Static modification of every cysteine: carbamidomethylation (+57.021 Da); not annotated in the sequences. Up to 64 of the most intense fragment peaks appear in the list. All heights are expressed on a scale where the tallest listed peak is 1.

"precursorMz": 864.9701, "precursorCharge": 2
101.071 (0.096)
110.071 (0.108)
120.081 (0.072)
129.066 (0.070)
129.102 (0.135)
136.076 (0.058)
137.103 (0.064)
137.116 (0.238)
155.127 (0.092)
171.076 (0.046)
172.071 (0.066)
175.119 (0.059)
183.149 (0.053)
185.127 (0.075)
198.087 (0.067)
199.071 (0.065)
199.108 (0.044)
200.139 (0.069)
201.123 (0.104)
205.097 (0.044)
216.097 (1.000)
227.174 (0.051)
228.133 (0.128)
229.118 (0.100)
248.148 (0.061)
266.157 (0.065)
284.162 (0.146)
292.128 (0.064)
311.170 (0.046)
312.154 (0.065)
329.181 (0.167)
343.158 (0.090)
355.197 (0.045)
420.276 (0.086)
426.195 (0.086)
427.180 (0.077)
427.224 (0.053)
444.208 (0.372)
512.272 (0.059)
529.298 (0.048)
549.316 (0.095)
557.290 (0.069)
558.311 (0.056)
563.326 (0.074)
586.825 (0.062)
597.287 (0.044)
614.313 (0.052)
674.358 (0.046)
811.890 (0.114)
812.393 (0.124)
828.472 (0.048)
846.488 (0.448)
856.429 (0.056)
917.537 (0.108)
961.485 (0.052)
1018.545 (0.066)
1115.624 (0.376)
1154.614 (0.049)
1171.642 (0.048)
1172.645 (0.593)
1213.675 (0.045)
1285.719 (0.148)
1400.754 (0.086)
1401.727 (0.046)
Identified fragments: 155.13 is y1+ +K(+8), 420.28 is y3+ +K(+8)E, 549.32 is y4+ +E, 846.49 is y7+ +PSL, 1115.62 is y10+ +PTA, 558.31 is y10++, 1172.65 is y11+ +G, 586.83 is y11++, 1285.72 is y12+ +L, 1400.75 is y13+ +D, 216.10 is b2+ +TN, 329.18 is b3+ +L, 444.21 is b4+ +D, 557.29 is b5+ +L, 614.31 is b6+ +G, 137.12 is y1-H2O+, 266.16 is y2-H2O+, 828.47 is y7-H2O+, 198.09 is b2-H2O+, 199.07 is b2-NH3+, 311.17 is b3-H2O+, 312.15 is b3-NH3+, 426.20 is b4-H2O+, 427.18 is b4-NH3+, 597.29 is b6-NH3+, 529.30 is a5+, 199.11 is int(PT), 200.14 is int(NL-CO), 201.12 is int(SL), 228.13 is int(NL), 229.12 is int(LD), 343.16 is int(NLD), 563.33 is int(PSLEK(+8))
Assignment: TNLDLGPTAPSLEK(+8)EK(+8)
How sure: firm
Alternatives: none close
Modifications: a heavy SILAC label on K14 and a heavy SILAC label on K16; Theoretical neutral mass: 1727.9276 Da; Species: Homo sapiens

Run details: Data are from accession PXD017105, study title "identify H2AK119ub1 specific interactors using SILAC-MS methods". In terms of species, the sample is from Homo sapiens. Recorded for this sample: strain: HEK293T; material: nuclear extract pull-down; extract: mononucleosome pull-down, in-gel digest; bait: H2AK119ub1 mononucleosome and unmodified H2A mononucleosome mixed. Protease: trypsin. Setup: Q Exactive, HCD.